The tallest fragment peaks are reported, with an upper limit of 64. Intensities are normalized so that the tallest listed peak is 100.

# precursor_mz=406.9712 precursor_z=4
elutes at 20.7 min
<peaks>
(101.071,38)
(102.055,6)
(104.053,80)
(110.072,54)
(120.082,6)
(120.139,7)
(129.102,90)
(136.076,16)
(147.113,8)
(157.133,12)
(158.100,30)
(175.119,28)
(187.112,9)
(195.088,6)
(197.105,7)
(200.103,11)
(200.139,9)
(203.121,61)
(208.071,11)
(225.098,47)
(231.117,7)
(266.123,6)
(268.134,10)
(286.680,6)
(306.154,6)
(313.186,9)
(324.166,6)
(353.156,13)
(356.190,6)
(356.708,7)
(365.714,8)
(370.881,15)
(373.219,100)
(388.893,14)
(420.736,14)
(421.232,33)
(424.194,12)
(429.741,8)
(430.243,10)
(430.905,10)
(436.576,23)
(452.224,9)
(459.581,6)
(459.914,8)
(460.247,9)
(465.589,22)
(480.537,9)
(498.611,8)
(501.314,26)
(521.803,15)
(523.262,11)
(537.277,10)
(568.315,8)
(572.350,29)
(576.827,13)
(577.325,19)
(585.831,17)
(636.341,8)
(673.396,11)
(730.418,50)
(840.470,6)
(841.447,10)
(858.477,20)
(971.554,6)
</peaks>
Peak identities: y3 373.22, M immonium 104.05, a2 203.12, H immonium 110.07, y7 730.42, internal-SH 225.10, Q immonium 101.07, y8-NH3 2+ 421.23, y5 572.35, y1 175.12, y4 501.31, y12 3+ 436.58, y13 3+ 465.59, y8 858.48, y11-NH3 2+ 577.33, y11 2+ 585.83, y10 2+ 521.80, y8-H2O 2+ 420.74, y11-H2O 2+ 576.83, internal-SHQ 353.16, internal-SHQA 424.19, y6 673.40, internal-QA 200.10, y8-NH3 841.45, internal-QAI 313.19, internal-VSHQ 452.22, internal-AK 200.14, y3 2+ 187.11, y7 2+ 365.71, y8 2+ 429.74, y14 3+ 498.61, b2 231.12, y7-H2O 2+ 356.71, internal-SH-CO 197.11, internal-VSH-H2O 306.15, y5 2+ 286.68, internal-HQ 266.12, y3-NH3 356.19, y9 971.55, internal-VSH 324.17, y8-H2O 840.47
Top candidate: MVSHQAIQGTAKPTR, 99%
Mass error: +2.6 ppm; Intensity explained: 73%; Precursor neutral mass: 1623.856 Da

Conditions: Sample species: Drosophila melanogaster. Peptides were generated by digestion with trypsin. Instrument and fragmentation method: Q Exactive, HCD.